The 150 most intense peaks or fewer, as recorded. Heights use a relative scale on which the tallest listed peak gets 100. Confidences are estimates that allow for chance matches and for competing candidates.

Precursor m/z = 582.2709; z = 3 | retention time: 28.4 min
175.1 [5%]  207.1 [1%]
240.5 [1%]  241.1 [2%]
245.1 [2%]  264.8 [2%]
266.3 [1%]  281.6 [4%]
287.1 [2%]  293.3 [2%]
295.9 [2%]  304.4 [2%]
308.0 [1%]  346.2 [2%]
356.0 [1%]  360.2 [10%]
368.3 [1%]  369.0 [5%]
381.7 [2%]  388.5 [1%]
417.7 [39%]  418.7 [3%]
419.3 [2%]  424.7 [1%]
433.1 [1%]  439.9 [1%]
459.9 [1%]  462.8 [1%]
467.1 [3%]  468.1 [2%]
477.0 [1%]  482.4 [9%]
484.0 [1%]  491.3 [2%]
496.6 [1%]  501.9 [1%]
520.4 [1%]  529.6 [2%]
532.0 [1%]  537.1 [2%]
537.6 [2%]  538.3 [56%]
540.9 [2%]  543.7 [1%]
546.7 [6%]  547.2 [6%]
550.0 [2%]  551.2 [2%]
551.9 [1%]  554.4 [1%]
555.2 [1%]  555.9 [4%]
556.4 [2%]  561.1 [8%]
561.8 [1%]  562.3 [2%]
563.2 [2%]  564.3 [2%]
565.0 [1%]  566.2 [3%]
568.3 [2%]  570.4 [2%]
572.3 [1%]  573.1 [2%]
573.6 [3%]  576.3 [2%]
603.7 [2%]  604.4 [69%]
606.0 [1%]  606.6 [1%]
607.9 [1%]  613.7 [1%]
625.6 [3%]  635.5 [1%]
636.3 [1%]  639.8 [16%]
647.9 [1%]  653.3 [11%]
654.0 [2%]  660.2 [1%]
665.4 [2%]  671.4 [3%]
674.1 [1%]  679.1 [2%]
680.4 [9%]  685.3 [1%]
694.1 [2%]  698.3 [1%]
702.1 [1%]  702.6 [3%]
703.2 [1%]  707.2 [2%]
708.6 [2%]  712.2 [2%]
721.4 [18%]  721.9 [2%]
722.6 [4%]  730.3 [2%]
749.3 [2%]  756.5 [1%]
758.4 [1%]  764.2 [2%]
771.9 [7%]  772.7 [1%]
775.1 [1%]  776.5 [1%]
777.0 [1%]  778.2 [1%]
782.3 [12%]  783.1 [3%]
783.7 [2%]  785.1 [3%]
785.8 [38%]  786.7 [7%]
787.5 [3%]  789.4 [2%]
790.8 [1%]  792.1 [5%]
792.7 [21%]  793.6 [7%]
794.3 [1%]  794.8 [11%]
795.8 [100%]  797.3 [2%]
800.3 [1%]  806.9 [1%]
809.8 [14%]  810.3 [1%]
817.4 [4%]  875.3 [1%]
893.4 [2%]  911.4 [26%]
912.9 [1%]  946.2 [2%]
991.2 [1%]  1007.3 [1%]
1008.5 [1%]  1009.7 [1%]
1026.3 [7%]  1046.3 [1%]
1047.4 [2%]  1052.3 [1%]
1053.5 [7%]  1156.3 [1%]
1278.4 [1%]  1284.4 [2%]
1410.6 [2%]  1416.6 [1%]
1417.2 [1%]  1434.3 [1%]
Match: [+304.2071]-REEDEEDAYER
ID confidence: very high
Mods: a TMTpro tag on the N-terminus
Formula: C65[13C]7H110N18[15N]2O30
Error: +2.1 ppm
Intensity explained: 45%
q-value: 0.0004
Taxon: Mus musculus
Precursor neutral mass: 1743.791 Da
Stretches of unproven order: none
Assigned peaks: {"175.1": "y1", "467.1": "y3", "538.3": "y4", "653.3": "y5", "782.3": "y6", "911.4": "y7", "1026.3": "y8", "1284.4": "y10", "360.2": "b3++", "417.7": "b4++", "482.4": "b5++", "546.7": "b6++", "604.4": "b7++", "639.8": "b8++", "721.4": "b9++", "785.8": "b10++", "817.4": "b4-NH3"}

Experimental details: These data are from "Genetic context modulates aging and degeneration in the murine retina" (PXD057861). Sample from Mus musculus. The peptides come from proteins digested with trypsin. Instrument used: Orbitrap Eclipse. Fragmentation used: CID. Fragments were measured at unit resolution, so match them within 0.5 m/z.